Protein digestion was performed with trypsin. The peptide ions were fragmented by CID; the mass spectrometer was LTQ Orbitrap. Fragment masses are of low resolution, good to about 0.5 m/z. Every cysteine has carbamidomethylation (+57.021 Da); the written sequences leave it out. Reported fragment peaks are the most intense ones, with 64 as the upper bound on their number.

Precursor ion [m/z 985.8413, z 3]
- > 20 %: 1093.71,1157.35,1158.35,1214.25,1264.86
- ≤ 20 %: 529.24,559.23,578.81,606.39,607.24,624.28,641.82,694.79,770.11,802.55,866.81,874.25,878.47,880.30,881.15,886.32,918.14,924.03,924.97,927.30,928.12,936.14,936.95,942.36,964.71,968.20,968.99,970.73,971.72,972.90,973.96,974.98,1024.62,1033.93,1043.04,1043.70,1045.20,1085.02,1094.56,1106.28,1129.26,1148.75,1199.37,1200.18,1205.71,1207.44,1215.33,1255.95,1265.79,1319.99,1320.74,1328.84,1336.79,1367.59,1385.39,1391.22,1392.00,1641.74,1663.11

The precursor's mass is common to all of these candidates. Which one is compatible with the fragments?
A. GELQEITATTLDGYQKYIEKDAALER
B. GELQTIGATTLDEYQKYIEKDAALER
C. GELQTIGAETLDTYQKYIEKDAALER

B - GELQTIGATTLDEYQKYIEKDAALER.

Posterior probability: 99%
Peak annotations: b5 = 529.24, y5 = 559.23, y14²⁺ = 878.47, y23-H2O³⁺ = 880.30, y24-H2O³⁺ or y24-NH3³⁺ = 918.14, y24³⁺ = 924.03, y15²⁺ = 936.14, y17²⁺ = 1043.04, y18²⁺ = 1093.71, y19²⁺ = 1129.26, y20²⁺ = 1157.35, y10 = 1207.44, y21²⁺ = 1214.25, y22²⁺ = 1264.86, y23²⁺ = 1328.84, y24²⁺ = 1385.39, b25²⁺ = 1391.22